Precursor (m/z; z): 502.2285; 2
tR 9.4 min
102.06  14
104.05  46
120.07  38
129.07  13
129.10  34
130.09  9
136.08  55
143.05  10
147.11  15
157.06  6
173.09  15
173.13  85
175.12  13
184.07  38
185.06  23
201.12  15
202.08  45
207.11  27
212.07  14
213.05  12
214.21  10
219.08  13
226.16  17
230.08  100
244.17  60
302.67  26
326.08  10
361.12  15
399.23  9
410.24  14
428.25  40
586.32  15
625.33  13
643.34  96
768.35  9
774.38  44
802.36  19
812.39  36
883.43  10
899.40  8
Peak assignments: 230.08: b2+, 643.34: y7+, 244.17: y2+, 104.05: immonium M, 202.08: a2+, 774.38: y8+, 428.25: y4+, 129.10: y1-H2O+, 226.16: y2-H2O+, 361.12: b3+, 586.32: y6+, 147.11: y1+, 410.24: y4-H2O+, 212.07: b2-H2O+, 625.33: y7-H2O+, 213.05: b2-NH3+, 130.09: y1-NH3+
Call: NDMGGTPSPK 99%
Molecular formula: C40H66N12O16S; Precursor mass error: -1.6 ppm; Share of listed intensity explained: 54%; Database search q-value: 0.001; Order not shown by the fragments: N1-D2, G5-T6, P7-S8

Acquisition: Recorded for this sample: organism: mouse gut metagenome; material: faeces. Digestion enzyme: trypsin. The instrument in this experiment was Q Exactive HF; ions were fragmented by HCD.